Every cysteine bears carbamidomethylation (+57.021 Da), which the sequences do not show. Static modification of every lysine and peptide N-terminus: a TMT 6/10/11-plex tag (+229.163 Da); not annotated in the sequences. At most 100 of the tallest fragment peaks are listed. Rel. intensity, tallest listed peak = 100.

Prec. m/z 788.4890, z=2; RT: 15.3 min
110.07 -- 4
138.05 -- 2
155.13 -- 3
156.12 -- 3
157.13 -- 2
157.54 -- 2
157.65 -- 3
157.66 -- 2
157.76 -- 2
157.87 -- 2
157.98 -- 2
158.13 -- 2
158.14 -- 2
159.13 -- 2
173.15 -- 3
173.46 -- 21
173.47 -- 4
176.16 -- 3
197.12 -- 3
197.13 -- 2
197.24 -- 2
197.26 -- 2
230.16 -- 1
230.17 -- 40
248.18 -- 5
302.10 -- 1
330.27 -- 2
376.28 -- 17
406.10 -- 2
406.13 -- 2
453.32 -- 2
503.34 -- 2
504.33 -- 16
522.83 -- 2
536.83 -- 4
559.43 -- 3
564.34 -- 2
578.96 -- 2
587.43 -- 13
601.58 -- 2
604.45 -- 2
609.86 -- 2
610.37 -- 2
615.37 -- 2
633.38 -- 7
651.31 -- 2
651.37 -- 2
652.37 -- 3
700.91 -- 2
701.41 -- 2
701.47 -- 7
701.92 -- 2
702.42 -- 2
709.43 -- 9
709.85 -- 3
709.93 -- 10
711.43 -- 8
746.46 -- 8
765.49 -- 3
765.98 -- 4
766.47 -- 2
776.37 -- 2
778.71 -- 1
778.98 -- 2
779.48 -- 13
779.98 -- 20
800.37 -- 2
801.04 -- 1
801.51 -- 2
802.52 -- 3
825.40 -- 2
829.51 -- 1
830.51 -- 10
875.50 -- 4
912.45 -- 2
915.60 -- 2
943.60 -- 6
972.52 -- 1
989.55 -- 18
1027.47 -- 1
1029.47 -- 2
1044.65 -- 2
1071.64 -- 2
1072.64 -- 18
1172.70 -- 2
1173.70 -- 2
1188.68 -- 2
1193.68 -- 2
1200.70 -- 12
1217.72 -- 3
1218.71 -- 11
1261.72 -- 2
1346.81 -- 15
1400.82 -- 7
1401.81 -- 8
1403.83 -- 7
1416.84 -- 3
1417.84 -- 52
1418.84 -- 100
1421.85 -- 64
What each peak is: 376.28 y1, 504.33 y2, 633.38 y3, 746.46 y4, 875.50 y5, 989.55 y6, 587.43 b1, 701.47 b2, 830.51 b3, 943.60 b4, 1072.64 b5, 536.83 b5^2+, 1200.70 b6, 615.37 y3-H2O, 972.52 y6-NH3, 559.43 a1, 802.52 a3, 915.60 a4, 1044.65 a5, 1172.70 a6, 779.48 p-H2O^2+, 779.98 p-NH3^2+, 230.17 intact tag, 1173.70 a6 iso1
Interpretation: KNELEQK, probability 0.99
Elemental formula: C61[13C]12H125N14[15N]3O20; Calculated mass: 1574.9600 Da; Intensity explained: 34%; Source protein: 26S proteasome non-ATPase regulatory subunit 14 (PSMD14, O00487); Protein positions: 209-215; Observed mass: 1574.963 Da; Order not shown by the fragments: none

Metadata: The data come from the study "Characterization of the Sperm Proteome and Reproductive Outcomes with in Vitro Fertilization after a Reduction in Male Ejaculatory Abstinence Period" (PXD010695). The sample derives from Homo sapiens. Cleaved with trypsin. The spectra come from Orbitrap Fusion, and fragmentation was by HCD.